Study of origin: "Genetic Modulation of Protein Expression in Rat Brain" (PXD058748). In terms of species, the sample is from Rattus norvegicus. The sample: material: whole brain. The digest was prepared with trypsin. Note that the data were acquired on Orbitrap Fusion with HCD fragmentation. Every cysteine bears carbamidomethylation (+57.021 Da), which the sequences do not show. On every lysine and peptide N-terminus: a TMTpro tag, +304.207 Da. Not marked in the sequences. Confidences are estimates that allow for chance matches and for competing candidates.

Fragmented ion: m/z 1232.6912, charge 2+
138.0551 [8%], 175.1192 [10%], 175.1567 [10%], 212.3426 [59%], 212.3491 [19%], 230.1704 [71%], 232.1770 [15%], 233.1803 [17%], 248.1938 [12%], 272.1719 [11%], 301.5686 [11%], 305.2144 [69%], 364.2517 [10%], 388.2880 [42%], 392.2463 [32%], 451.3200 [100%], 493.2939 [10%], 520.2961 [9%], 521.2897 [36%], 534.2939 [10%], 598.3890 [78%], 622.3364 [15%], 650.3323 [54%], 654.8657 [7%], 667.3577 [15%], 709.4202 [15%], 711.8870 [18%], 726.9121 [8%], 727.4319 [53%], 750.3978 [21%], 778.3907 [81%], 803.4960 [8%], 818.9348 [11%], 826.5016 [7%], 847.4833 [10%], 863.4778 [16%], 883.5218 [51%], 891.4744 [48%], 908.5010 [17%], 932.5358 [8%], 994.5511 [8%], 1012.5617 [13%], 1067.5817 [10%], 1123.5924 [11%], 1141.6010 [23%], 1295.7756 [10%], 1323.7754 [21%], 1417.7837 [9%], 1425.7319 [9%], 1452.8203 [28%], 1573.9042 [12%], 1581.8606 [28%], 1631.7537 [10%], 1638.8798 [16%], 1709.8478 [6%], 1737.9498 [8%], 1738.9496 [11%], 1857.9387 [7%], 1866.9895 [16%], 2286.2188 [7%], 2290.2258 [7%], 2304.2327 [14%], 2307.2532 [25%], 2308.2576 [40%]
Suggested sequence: SEEQLKEEGVEFK
ID confidence: 0.99
Close rivals: none close
PTMs: only the fixed ones; Elemental formula: C91[13C]21H181N19[15N]6O35; Mass error: -0.0 ppm; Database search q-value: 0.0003; Protein match: Dihydrolipoyl dehydrogenase, mitochondrial (Dld, Q6P6R2); Residues: 405-417; Species: Rattus norvegicus; Observed mass: 2463.368 Da
Fragment annotation:
138.0551 [8%] = n/a, 175.1192 [10%] = n/a, 175.1567 [10%] = n/a, 212.3426 [59%] = n/a, 212.3491 [19%] = n/a, 230.1704 [71%] = n/a, 232.1770 [15%] = n/a, 233.1803 [17%] = n/a, 248.1938 [12%] = n/a, 272.1719 [11%] = n/a, 301.5686 [11%] = n/a, 305.2144 [69%] = cleaved tag, 364.2517 [10%] = a(1), 388.2880 [42%] = n/a, 392.2463 [32%] = b(1), 451.3200 [100%] = y(1), 493.2939 [10%] = a(2), 520.2961 [9%] = n/a, 521.2897 [36%] = b(2), 534.2939 [10%] = n/a, 598.3890 [78%] = y(2), 622.3364 [15%] = a(3), 650.3323 [54%] = b(3), 654.8657 [7%] = n/a, 667.3577 [15%] = n/a, 709.4202 [15%] = y(3)-H2O, 711.8870 [18%] = n/a, 726.9121 [8%] = b(7)++, 727.4319 [53%] = y(3), 750.3978 [21%] = a(4), 778.3907 [81%] = b(4), 803.4960 [8%] = EQLK internal, 818.9348 [11%] = n/a, 826.5016 [7%] = y(4), 847.4833 [10%] = n/a, 863.4778 [16%] = a(5), 883.5218 [51%] = y(5), 891.4744 [48%] = b(5), 908.5010 [17%] = n/a, 932.5358 [8%] = n/a, 994.5511 [8%] = y(6)-H2O, 1012.5617 [13%] = y(6), 1067.5817 [10%] = n/a, 1123.5924 [11%] = y(7)-H2O, 1141.6010 [23%] = y(7), 1295.7756 [10%] = a(6), 1323.7754 [21%] = b(6), 1417.7837 [9%] = n/a, 1425.7319 [9%] = n/a, 1452.8203 [28%] = b(7), 1573.9042 [12%] = y(8), 1581.8606 [28%] = b(8), 1631.7537 [10%] = n/a, 1638.8798 [16%] = b(9), 1709.8478 [6%] = n/a, 1737.9498 [8%] = b(10), 1738.9496 [11%] = b(10) M+1, 1857.9387 [7%] = n/a, 1866.9895 [16%] = b(11), 2286.2188 [7%] = n/a, 2290.2258 [7%] = n/a, 2304.2327 [14%] = n/a, 2307.2532 [25%] = n/a, 2308.2576 [40%] = n/a